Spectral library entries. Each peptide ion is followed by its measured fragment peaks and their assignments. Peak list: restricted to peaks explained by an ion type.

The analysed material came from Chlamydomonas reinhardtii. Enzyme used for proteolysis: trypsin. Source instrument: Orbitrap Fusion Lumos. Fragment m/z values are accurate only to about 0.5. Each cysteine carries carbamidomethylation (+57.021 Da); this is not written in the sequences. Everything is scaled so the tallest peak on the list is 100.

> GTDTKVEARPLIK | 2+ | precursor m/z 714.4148
129.12 48 y1-H2O
141.05 10 b2-H2O
147.13 8 y1
159.14 8 b2
256.13 18 b3-H2O
260.29 6 y2
274.12 8 b3
357.22 11 b4-H2O
375.17 13 b4
376.14 3 b4 13C
470.36 15 y4
471.35 4 y4 13C
485.31 6 b5-H2O
503.25 3 b5
527.40 10 y9^2
577.90 13 y10^2
584.36 10 b6-H2O
584.88 9 b11^2
602.35 11 b6
603.31 3 b6 13C
635.44 5 y11^2
680.49 7 y6-NH3
697.53 44 y6
698.50 25 y6 13C
705.44 11 precursor-H2O^2
731.38 5 b7
808.58 6 y7-H2O
809.53 6 y7-NH3
826.56 65 y7
827.53 25 y7 13C
907.60 4 y8-H2O
908.62 8 y8-NH3
925.69 100 y8
958.62 6 b9
1053.77 31 y9
1054.77 14 y9 13C
1140.73 3 a11
1154.80 8 y10
1155.78 3 y10 13C
1168.70 3 b11
1269.85 7 y11
1270.79 2 y11 13C
Probability: 0.99

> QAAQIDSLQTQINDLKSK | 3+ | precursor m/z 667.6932
172.13 32 a2
183.05 23 b2-NH3
200.16 87 b2
234.14 43 y2
254.10 38 b3-NH3
271.17 59 b3
362.12 34 y3
382.23 58 b4-NH3
409.21 30 y7^2
475.32 36 y4
494.30 24 b5-H2O
609.29 34 b6-H2O
661.94 21 precursor-H2O^3
687.89 19 y12^2
696.38 80 b7-H2O
697.30 37 b7-H2O 13C
704.43 77 y6
745.38 22 y13^2
809.43 74 b8-H2O
810.44 45 b8-H2O 13C
817.49 68 y7
818.48 26 y7 13C
945.57 19 y8
1046.55 100 y9
1047.60 63 y9 13C
1174.68 34 y10
Probability: 0.99

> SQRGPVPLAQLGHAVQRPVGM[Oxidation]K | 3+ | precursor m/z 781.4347
351.18 11 y3
361.76 38 b7^2
372.27 16 b3
418.32 20 b8^2
453.79 32 b9^2
569.84 15 y10^2
574.52 18 b11^2
625.37 100 b6
626.37 39 b6 13C
671.43 34 b13^2
703.38 14 y6
706.98 21 b14^2
754.49 33 y14^2
775.55 11 precursor-H2O^3
831.54 15 y7
835.58 33 b8
836.59 16 b8 13C
878.58 22 a9
906.58 59 b9
907.55 32 b9 13C
930.60 33 y8
931.57 12 y8 13C
1001.65 34 y9
1002.61 25 y9 13C
1006.67 19 a10
1034.65 60 b10
1035.68 33 b10 13C
1147.70 26 b11
1148.77 21 b11 13C
1195.72 30 y11
1196.70 21 y11 13C
1204.77 80 b12
1205.73 57 b12 13C
Probability: 0.99

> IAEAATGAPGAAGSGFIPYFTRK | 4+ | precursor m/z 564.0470
157.16 6 a2
185.17 12 b2
343.23 10 b8^2
385.18 5 b4
404.23 6 y3
406.25 21 y6^2
456.24 14 b5
457.21 6 b5 13C
551.34 13 y4
586.34 7 a7
614.28 9 b7
665.29 6 b16^2
667.41 8 b8-H2O
672.34 7 y12^2
714.41 16 y5
715.44 8 y5 13C
784.89 7 y15^2
794.40 9 y6-NH3
811.47 100 y6
812.44 54 y6 13C
924.55 13 y7
1272.65 6 y11
1273.68 5 y11 13C
Probability: 0.99